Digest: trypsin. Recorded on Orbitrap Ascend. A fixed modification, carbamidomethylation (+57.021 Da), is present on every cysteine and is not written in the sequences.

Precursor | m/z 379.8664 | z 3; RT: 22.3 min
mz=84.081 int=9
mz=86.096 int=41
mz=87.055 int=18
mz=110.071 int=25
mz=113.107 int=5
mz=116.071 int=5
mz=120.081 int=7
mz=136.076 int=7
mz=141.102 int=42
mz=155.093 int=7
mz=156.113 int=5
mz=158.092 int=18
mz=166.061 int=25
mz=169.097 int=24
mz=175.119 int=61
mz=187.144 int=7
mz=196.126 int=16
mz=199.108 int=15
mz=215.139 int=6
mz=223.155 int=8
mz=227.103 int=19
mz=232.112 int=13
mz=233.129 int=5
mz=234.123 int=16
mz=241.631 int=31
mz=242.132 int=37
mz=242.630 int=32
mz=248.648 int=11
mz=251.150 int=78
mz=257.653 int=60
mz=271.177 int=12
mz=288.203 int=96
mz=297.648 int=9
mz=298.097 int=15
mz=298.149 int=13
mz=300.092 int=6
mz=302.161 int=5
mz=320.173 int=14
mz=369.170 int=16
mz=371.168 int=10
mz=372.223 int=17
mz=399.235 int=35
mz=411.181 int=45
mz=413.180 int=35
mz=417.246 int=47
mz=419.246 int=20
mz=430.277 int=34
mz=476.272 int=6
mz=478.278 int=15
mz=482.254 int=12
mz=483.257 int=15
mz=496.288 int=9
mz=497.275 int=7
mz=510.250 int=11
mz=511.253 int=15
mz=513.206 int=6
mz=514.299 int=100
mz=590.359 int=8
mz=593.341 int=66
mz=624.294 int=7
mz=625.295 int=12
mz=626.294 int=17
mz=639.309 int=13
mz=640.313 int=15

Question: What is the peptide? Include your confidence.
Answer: IHCVNPEIR
Conf.: very strong

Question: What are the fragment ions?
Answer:
86.096 → imm L/I
87.055 → imm N
110.071 → imm H
158.092 → y1-NH3
175.119 → y1
199.108 → int(PE-CO)
223.155 → a2
227.103 → int(PE)
248.648 → y4-H2O^2+
251.150 → b2
257.653 → y4^2+
271.177 → y2-NH3
288.203 → y2
298.097 → int(HC)
399.235 → y3-H2O
411.181 → b3
417.246 → y3
482.254 → a4
496.288 → y4-H2O
497.275 → y4-NH3
510.250 → b4
514.299 → y4
624.294 → b5

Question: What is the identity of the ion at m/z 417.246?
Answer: m/z 417.246: y3, the last 3 residues (EIR), charge 1+.

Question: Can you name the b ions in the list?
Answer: b2, b3, b4 and b5.